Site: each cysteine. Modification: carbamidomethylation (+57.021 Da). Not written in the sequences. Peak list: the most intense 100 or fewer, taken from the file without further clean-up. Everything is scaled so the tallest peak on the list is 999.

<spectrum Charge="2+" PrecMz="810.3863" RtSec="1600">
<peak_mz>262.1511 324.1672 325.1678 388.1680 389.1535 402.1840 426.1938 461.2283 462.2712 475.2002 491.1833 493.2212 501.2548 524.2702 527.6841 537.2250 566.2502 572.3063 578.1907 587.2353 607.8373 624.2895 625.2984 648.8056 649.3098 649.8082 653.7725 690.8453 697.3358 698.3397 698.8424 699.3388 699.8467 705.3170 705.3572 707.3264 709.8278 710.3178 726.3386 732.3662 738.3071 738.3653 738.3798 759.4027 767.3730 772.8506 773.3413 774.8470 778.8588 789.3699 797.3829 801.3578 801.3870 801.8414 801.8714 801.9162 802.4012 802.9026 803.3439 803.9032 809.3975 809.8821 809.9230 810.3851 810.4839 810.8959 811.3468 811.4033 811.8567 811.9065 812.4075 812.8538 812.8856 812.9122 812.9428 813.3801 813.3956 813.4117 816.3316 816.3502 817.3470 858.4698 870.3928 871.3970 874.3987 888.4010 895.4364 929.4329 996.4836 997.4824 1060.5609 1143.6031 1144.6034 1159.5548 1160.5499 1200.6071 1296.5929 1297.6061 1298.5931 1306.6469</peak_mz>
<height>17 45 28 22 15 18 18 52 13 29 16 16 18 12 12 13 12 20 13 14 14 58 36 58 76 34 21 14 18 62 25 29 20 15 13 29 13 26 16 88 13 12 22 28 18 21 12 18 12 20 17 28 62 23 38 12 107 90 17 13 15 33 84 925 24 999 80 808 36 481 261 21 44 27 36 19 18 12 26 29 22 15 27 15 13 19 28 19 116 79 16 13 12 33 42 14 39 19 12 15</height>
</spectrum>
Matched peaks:
- 262.15: y2 +SR
- 732.37: y6
- 895.44: y7 +Y
- 996.48: y8 +T
- 1159.55: y9 +Y
- 648.81: y10 2+ +H
- 698.34: y11 2+ +V
- 324.17: b3 +SHV
- 461.23: b4 +H
- 624.29: b5 +Y
- 888.40: b7 +TY
- 707.33: b6-H2O
- 870.39: b7-H2O
- 801.39: prec-H2O 2+
- 801.87: prec-NH3 2+
- 810.39: prec 2+
- 625.30: b5 isotope
- 649.31: y10 2+ isotope
- 649.81: y10 2+ 2nd isotope
- 698.84: y11 2+ isotope
- 699.34: y11 2+ 2nd isotope
- 699.85: y11 2+ 3rd isotope
- 871.40: b7-H2O isotope
- 997.48: y8 isotope
- 1160.55: y9 isotope
Ranking:
1) SHVHYTYPMIESR [0.99]
Calculated mass: 1618.7562 Da; Mass error: +1.1 ppm; Intensity explained: 33%; Bond coverage: 7 of 12; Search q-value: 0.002; Measured neutral mass: 1618.758 Da; Peptide ends: one end was not made by the enzyme; Order taken from the database: S1-H2, P8-E11, S12-R13

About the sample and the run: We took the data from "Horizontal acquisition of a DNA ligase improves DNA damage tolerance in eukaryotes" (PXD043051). The sample derives from Adineta vaga. Experimental condition: material: whole animal soluble protein extract. Digestion protease: trypsin. The instrument in this experiment was timsTOF Pro.